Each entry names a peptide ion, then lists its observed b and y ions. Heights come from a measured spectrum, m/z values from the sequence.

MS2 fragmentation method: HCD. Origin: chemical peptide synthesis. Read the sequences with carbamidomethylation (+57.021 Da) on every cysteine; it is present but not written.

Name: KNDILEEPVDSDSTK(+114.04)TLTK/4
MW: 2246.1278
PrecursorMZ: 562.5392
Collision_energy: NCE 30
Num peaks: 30
147.113 13 y1+
248.160 13 y2+
352.719 2 y5++
357.195 1 b6++
358.172 16 b3+
361.245 7 y3+
403.243 2 y6++
421.716 2 b7++
446.759 3 y7++
462.292 15 y4+
469.244 19 y12+++
471.256 51 b4+
504.272 2 y8++
547.788 3 y9++
555.272 2 y14+++
577.290 2 b10++
584.340 32 b5+
605.302 16 y10++
654.836 10 y11++
703.362 100 y12++
713.383 38 b6+
767.883 4 y13++
805.478 6 y6+
832.405 3 y14++
842.425 20 b7+
892.510 9 y7+
1007.537 6 y8+
1094.569 9 y9+
1209.596 19 y10+
1308.664 3 y11+

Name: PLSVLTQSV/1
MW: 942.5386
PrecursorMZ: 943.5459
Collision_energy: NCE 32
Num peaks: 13
118.086 2 y1+
205.118 2 y2+
211.144 46 b2+
298.176 91 b3+
333.177 10 y3+
397.245 100 b4+
434.225 9 y4+
510.329 53 b5+
547.309 8 y5+
611.376 22 b6+
646.377 2 y6+
739.435 16 b7+
826.467 8 b8+

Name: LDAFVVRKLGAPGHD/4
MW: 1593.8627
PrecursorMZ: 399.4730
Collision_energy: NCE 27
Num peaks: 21
134.045 6 y1+
213.093 7 y4++
229.118 12 b2+
271.104 18 y2+
300.155 4 b3+
328.125 5 y3+
333.664 2 y7++
383.556 7 y11+++
425.178 44 y4+
432.579 51 y12+++
456.258 41 y13+++
465.282 7 b8++
475.762 9 y9++
494.600 55 y14+++
496.215 4 y5+
525.296 53 y10++
553.237 18 y6+
574.830 100 y11++
648.365 80 y12++
666.321 4 y7+
683.883 3 y13++

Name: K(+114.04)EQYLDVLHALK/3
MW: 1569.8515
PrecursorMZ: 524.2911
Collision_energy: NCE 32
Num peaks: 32
147.113 22 y1+
234.650 13 y4++
250.627 1 b3++
260.197 11 y2+
291.192 14 y5++
331.234 24 y3+
332.158 1 b4++
340.726 22 y6++
372.188 17 b2+
388.701 2 b5++
398.240 13 y7++
446.214 5 b6++
454.782 10 y8++
468.293 64 y4+
500.246 46 b3+
581.377 67 y5+
600.343 7 y10++
620.820 10 b9++
656.338 13 b10++
663.310 72 b4+
664.864 5 y11++
680.445 38 y6+
712.880 3 b11++
776.394 8 b5+
795.472 100 y7+
891.421 30 b6+
908.556 24 y8+
990.489 9 b7+
1071.620 9 y9+
1103.573 7 b8+
1199.678 1 y10+
1328.721 2 y11+

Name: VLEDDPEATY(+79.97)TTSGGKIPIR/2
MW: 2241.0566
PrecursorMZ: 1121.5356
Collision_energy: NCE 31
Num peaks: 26
175.119 8 y1+
213.160 12 b2+
385.256 69 y3+
457.229 4 b4+
498.340 18 y4+
572.256 14 b5+
626.435 3 y5+
683.456 4 y6+
687.345 7 y12++
722.863 12 y13++
740.478 14 y7+
787.385 5 y14++
798.352 7 b7+
827.510 11 y8+
835.911 100 y15++
869.389 5 b8+
893.425 14 y16++
928.557 13 y9+
950.938 10 y17++
1015.459 7 y18++
1029.605 25 y10+
1072.001 14 y19++
1272.635 18 y11+
1373.682 24 y12+
1444.720 14 y13+
1670.815 13 y15+